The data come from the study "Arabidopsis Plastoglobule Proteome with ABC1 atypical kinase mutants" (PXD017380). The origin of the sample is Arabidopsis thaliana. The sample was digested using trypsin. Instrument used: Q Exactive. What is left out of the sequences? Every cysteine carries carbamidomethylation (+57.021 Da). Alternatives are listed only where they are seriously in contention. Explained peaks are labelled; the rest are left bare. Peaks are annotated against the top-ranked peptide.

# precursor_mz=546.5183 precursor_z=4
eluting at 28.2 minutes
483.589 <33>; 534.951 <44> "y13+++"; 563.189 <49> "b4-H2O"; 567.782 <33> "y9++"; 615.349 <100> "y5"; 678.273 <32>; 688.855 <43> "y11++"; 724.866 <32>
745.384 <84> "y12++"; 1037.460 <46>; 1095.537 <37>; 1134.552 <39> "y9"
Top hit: QCYELLNKEENFPNKEK (confidence 90%)
Mods: only the fixed ones
Molecular formula: C95H147N25O32S
Monoisotopic mass: 2182.0365 Da
Precursor mass error: +3.5 ppm
Matched intensity: 68%
Backbone bonds with an ion: 5 of 16
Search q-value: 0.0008
Observed mass: 2182.044 Da